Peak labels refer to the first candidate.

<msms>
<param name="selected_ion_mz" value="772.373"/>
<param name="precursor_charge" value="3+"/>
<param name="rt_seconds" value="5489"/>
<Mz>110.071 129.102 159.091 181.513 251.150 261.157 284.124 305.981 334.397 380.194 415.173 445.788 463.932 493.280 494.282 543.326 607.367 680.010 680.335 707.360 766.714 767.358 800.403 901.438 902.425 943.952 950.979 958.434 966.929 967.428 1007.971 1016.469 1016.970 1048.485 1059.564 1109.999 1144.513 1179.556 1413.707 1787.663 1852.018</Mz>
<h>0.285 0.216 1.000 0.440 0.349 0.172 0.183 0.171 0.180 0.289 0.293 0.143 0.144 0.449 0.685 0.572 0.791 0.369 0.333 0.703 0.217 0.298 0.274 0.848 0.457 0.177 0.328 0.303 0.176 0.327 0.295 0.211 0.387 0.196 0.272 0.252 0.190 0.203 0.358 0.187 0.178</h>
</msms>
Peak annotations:
543.326: y5
1059.564: y9
1413.707: y12
707.360: y12^2+
800.403: y13^2+
901.438: y15^2+
950.979: y16^2+
415.173: b3
110.071: immonium H
159.091: immonium W
Call: YNHVAMWPEQSDKWPTAVR, 90%
Formula: C105H151N29O29S
Monoisotopic mass: 2314.0953 Da
Share of listed intensity explained: 35%
Species: Homo sapiens
Order not fixed by the main ion series: Y1-H3, A5-M6, P8-Q10, S11-W14, P15-R19

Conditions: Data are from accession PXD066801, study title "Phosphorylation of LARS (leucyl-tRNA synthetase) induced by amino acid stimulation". Sample: Homo sapiens. Experimental condition: strain: HEK293T; material: cells; genotype: overexpression of FLAG-tagged LARS; extract: anti-FLAG affinity purification, in-gel digest of LARS band. The protease used was trypsin. The mass spectrometer used for acquisition was Orbitrap Eclipse.